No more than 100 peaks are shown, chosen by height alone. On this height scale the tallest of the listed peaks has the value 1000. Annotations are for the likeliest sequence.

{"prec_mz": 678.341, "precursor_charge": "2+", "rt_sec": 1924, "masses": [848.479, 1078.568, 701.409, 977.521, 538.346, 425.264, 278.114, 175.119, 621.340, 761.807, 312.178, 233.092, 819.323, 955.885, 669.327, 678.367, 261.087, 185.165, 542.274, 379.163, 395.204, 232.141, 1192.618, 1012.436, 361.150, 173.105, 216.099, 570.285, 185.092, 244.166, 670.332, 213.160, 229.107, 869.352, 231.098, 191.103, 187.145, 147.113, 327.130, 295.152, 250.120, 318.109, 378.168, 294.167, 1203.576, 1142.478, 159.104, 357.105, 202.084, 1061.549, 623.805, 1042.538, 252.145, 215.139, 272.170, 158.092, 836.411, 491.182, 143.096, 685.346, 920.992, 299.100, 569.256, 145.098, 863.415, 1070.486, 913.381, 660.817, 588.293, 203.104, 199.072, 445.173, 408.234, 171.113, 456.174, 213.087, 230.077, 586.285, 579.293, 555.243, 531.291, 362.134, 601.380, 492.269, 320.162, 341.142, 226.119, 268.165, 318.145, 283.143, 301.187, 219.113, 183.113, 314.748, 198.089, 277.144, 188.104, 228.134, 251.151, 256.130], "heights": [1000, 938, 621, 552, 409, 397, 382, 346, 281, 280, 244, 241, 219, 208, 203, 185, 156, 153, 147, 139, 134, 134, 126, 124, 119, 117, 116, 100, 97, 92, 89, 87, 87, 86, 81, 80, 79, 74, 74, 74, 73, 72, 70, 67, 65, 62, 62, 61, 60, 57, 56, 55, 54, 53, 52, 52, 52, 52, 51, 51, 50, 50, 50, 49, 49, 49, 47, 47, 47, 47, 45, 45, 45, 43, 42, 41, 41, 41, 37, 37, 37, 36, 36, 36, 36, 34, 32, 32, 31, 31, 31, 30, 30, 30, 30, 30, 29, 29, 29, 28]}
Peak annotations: 175.119 y(1) | 312.178 y(2) | 425.264 y(3) | 538.346 y(4) | 701.409 y(5) | 848.479 y(6) | 977.521 y(7) | 1078.568 y(8) | 1192.618 y(9) | 278.114 b(2) | 379.163 b(3) | 158.092 y(1)-NH3 | 294.167 y(2)-H2O | 295.152 y(2)-NH3 | 408.234 y(3)-NH3 | 1061.549 y(8)-NH3 | 588.293 y(9)-NH3++ | 261.087 b(2)-NH3 | 361.150 b(3)-H2O | 362.134 b(3)-NH3 | 491.182 b(4)-NH3 | 250.120 a(2) | 188.104 int(NT-CO) | 198.089 int(NT-H2O) | 203.104 int(TE-CO) | 213.087 int(TE-H2O) | 216.099 int(NT) | 231.098 int(TE) | 251.151 int(LH) | 378.168 int(TEF)
Sequences that fit:
1) YNTEFYILHR (prob. 0.99)
Chemical formula: C64H90N16O17; Calculated monoisotopic mass: 1354.6670 Da; Share of listed intensity explained: 54%; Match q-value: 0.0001; Order taken from the database: none

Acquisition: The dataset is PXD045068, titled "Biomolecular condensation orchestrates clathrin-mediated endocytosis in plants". Taxon: Arabidopsis thaliana. Experimental condition: strain: PSB-D; material: cell suspension culture. Digested with trypsin. Spectra from Q Exactive.